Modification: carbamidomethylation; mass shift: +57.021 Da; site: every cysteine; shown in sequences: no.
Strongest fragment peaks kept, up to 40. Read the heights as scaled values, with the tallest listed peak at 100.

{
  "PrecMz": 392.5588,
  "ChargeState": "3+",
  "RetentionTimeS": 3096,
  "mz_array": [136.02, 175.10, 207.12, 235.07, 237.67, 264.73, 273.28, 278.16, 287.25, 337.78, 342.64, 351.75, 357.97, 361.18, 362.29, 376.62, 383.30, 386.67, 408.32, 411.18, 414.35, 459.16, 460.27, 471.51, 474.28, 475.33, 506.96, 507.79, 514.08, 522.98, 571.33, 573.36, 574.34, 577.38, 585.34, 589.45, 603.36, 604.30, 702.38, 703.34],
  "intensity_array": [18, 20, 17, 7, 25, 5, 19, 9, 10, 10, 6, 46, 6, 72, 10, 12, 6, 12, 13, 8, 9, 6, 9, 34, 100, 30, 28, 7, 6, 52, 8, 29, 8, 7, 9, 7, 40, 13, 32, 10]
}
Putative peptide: MKVTLEIWR (very high)
Share of listed intensity explained: 71%
Cleavages seen: 6 of 8
Order not shown by the fragments: K2-T4
Fragment matches: y3 = 474.28; y2 = 361.18; y8^2 = 522.98; b6^2 = 351.75; y4 = 603.36; b6 = 702.38; y3+i = 475.33; b5 = 573.36; y3^2 = 237.67; y1 = 175.10; b7^2 = 408.32; y4+i = 604.30; prec-H2O^3 = 386.67; b6+i = 703.34; b5^2 = 287.25; y2+i = 362.29; b4 = 460.27; y4-H2O = 585.34; b5-H2O^2 = 278.16; b5+i = 574.34

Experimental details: Sample source (organism): Cutibacterium granulosum DSM 20700. Digestion was done with trypsin. MS/MS on Orbitrap Fusion Lumos, fragmentation by CID. Fragment masses are of low resolution, good to about 0.5 m/z.